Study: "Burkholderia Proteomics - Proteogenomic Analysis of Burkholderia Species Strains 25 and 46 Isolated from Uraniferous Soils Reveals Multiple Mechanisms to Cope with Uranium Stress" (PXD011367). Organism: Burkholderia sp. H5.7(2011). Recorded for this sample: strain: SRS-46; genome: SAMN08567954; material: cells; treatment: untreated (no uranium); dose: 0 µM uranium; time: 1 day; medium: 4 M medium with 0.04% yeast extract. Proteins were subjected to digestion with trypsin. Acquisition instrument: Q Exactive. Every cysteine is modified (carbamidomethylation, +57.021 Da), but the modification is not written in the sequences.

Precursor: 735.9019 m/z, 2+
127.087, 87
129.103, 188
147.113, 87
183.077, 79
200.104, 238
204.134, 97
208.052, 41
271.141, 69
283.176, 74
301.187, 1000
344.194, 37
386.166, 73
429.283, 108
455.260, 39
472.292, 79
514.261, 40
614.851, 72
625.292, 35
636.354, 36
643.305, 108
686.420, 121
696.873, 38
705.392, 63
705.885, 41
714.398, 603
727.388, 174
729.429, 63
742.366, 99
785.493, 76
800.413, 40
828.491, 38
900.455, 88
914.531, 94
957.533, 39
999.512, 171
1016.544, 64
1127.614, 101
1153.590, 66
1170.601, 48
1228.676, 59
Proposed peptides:
  AQADKEVSAVK(carb)PGK | 90%
Molecular formula: C62H107N19O22
Mass error: +3.7 ppm
Cleavages seen: 11 of 13
Ion assignments: 129.103 = y1-H2O | 147.113 = y1 | 183.077 = b2-NH3 | 200.104 = b2 | 204.134 = y2 | 271.141 = b3 | 283.176 = y3-H2O | 301.187 = y3 | 386.166 = b4 | 455.260 = y4-NH3 | 472.292 = y4 | 514.261 = b5 | 625.292 = b6-H2O | 636.354 = y12 2+ | 643.305 = b6 | 727.388 = parent-NH3 2+ | 729.429 = y7 | 742.366 = b7 | 828.491 = y8 | 900.455 = b9 | 957.533 = y9 | 999.512 = b10 | 1153.590 = b11-NH3 | 1170.601 = b11